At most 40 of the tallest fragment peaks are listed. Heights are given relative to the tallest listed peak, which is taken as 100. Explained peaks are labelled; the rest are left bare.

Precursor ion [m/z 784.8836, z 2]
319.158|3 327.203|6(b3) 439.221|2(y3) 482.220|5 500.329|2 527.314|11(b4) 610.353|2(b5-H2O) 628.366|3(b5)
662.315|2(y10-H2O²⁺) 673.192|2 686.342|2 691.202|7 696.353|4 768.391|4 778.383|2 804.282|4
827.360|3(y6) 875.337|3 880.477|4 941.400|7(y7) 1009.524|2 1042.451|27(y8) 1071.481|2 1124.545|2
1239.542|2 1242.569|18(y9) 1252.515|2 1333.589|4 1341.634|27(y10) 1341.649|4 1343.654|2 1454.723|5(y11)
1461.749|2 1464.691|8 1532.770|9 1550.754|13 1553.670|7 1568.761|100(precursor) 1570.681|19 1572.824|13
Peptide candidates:
  NLVK(+72.02)TNC(+57.02)DLYEK (prob. 75%)
  another sequence or form (prob. 25%)

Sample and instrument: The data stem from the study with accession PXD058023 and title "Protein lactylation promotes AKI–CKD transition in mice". Source species: Mus musculus. Sample details: material: kidney. Digest: trypsin. MS used: timsTOF Pro. Charge deconvolution was applied to those fragments whose charge was readable.